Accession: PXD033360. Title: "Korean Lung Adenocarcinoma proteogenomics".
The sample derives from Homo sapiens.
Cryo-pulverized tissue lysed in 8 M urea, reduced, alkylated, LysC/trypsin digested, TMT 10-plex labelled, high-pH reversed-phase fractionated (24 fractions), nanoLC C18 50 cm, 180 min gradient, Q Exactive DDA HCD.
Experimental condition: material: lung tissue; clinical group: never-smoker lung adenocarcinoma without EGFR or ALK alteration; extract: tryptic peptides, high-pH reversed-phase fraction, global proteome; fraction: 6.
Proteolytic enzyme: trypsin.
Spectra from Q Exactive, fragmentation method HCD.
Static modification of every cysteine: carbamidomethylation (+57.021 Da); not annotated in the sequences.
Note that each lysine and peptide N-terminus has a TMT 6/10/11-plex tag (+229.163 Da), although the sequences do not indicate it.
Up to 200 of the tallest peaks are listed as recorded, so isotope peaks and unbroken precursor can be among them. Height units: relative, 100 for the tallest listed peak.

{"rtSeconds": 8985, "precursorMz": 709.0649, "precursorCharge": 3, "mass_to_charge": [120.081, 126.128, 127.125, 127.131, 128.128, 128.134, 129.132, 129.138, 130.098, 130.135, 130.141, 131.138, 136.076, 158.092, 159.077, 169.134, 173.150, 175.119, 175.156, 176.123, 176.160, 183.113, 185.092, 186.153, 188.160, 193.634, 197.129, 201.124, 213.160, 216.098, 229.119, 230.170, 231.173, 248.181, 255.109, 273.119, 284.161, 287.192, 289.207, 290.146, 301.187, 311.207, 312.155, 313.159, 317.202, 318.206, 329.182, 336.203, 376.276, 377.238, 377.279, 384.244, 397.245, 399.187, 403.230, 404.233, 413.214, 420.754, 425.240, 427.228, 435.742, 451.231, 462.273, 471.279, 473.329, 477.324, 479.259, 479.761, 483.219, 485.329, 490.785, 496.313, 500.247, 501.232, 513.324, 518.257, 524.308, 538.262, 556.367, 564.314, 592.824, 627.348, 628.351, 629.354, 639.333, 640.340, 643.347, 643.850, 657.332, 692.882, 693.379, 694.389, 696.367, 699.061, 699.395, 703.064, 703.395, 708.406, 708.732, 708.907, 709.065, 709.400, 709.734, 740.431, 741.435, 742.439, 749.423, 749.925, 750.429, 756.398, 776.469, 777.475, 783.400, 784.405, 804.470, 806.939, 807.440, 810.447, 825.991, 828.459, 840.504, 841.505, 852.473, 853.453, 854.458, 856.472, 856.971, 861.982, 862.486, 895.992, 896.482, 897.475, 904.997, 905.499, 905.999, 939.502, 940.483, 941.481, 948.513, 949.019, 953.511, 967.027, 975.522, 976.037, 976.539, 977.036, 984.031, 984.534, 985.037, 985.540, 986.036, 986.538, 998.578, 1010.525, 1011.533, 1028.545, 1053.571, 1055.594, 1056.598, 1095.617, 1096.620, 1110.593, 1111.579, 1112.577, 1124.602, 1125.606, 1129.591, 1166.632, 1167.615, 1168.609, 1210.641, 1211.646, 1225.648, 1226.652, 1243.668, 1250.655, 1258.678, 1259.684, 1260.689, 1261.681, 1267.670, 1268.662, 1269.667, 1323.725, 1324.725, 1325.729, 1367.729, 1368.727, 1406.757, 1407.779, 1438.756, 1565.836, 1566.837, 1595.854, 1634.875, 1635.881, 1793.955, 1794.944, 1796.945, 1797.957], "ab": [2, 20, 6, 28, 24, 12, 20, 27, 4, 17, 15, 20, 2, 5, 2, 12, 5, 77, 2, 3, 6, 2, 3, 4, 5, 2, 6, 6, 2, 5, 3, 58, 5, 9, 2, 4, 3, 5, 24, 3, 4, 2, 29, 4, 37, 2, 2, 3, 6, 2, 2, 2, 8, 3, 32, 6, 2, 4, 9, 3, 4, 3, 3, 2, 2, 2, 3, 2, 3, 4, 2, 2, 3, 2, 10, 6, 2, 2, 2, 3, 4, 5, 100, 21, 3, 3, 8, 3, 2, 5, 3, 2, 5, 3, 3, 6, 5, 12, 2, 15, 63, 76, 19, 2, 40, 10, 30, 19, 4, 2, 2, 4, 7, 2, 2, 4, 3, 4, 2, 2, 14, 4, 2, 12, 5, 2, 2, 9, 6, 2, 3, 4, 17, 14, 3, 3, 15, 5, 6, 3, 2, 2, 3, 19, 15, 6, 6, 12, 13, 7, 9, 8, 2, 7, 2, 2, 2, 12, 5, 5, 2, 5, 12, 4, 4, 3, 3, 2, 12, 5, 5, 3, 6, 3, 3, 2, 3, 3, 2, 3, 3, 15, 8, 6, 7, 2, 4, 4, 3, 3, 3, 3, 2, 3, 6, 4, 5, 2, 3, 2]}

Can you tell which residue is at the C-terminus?
R, that is, arginine.

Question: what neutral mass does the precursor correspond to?
Neutral mass: 2124.173 Da; formula: (m/z − 1.00728) × 3.

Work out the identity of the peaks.
reporter = 126.128, reporter = 127.125, reporter = 127.131, reporter = 128.128, reporter = 128.134, reporter = 129.132, reporter = 129.138, reporter = 130.135, reporter = 130.141, reporter = 131.138, y1-NH3 = 158.092, TG internal = 159.077, PV-CO internal = 169.134, y1 = 175.119, y1+i = 176.123, VT-H2O internal = 183.113, SP internal = 185.092, PV internal = 197.129, VT internal = 201.124, IV internal = 213.160, TGG internal = 216.098, DI internal = 229.119, tag ion = 230.170, tag ion+i = 231.173, y2-NH3 = 273.119, SPV internal = 284.161, a1 = 289.207, y2 = 290.146, PVD internal = 312.155, PVD internal+i = 313.159, b1 = 317.202, b1+i = 318.206, TGGI internal = 329.182, ISPV internal = 397.245, y3 = 403.230, y3+i = 404.233, PVDI internal = 425.240, y7-NH3(2+) = 427.228, y7(2+) = 435.742, y8(2+) = 479.259, y8(2+)+i = 479.761, a3 = 485.329, y4-H2O = 500.247, y4-NH3 = 501.232, b3 = 513.324, y4 = 518.257, PVDIV internal = 524.308, y10(2+) = 564.314, y11(2+) = 592.824, b4 = 628.351, b4+i = 629.354, y12(2+) = 643.347, y12(2+)+i = 643.850, y5-NH3 = 657.332, y13(2+) = 692.882, y13(2+)+i = 693.379, PVRDLD internal = 696.367, precursor-H2O(3+) = 703.064, precursor-H2O(3+)+i = 703.395, precursor(3+) = 709.065, precursor(3+)+i = 709.400, precursor(3+)+2i = 709.734, b5 = 741.435, b5+i = 742.439, y14(2+) = 749.423, y14(2+)+i = 749.925, y14(2+)+2i = 750.429, y6-NH3 = 756.398, b14(2+) = 804.470, y15(2+) = 806.939, y15(2+)+i = 807.440, b6 = 840.504, b6+i = 841.505, y7-H2O = 852.473, y7-NH3 = 853.453, y7-NH3+i = 854.458, y16(2+) = 856.472, y16(2+)+i = 856.971, b15(2+) = 861.982, b15(2+)+i = 862.486, y17-H2O(2+) = 895.992, y17-NH3(2+) = 896.482, y17(2+) = 904.997, y17(2+)+i = 905.499, y17(2+)+2i = 905.999, y8-H2O = 939.502, y8-NH3 = 940.483, y8-NH3+i = 941.481, b17-H2O(2+) = 967.027, b17(2+) = 976.037, b17(2+)+i = 976.539, b17(2+)+2i = 977.036, b8 = 998.578, y9-NH3 = 1053.571, b9 = 1055.594, b9+i = 1056.598, y10-NH3 = 1110.593, y11-H2O = 1166.632, y11-NH3 = 1167.615, y11-NH3+i = 1168.609, y12-H2O = 1267.670, y12-NH3 = 1268.662, y12-NH3+i = 1269.667, y13-NH3 = 1367.729, y13-NH3+i = 1368.727, y15-NH3 = 1595.854

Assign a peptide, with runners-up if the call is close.
SPVDIVTGGISPVRDLDR - 0.99

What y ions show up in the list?
y1, y2, y3, y4, y7, y8, y10, y11, y12, y13, y14, y15, y16 and y17.